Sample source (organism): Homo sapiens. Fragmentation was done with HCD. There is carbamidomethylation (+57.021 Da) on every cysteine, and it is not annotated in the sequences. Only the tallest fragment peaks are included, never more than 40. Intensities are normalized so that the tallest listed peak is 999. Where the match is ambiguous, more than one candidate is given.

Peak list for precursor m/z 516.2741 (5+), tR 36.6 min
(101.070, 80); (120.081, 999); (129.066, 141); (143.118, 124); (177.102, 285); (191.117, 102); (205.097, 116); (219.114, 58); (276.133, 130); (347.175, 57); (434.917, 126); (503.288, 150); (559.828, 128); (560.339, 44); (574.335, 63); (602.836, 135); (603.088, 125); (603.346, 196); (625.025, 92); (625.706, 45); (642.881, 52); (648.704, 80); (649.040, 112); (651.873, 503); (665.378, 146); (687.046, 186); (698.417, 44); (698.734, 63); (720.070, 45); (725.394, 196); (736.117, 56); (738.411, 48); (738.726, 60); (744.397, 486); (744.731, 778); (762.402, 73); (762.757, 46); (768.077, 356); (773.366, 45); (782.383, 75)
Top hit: AGFAGDDAPRAVFPSIVGRPRHQGV
Confidence: very likely
PTMs: none | Calculated monoisotopic mass: 2576.3360 Da | Backbone bonds with an ion: 10 of 24 | Measured neutral mass: 2576.334 Da | Residues whose order the peaks leave open: A1-G2, G5-D6, P9-F13, V17-V25
Labelled peaks: {"120.081": "imm(F)", "744.731": "y(21)^3 M+1", "651.873": "y(12)^2", "744.397": "y(21)^3", "768.077": "y(22)^3", "177.102": "int GF-28", "603.346": "y(11)^2", "687.046": "y(19)^3", "503.288": "y(9)^2", "129.066": "b(2)", "276.133": "b(3)", "559.828": "y(10)^2", "434.917": "y(12)^3", "205.097": "int GF", "649.040": "y(18)^3 M+1", "191.117": "int FA-28", "625.025": "y(17)^3", "101.070": "a(2)", "648.704": "y(18)^3", "219.114": "int FA", "347.175": "b(4)"}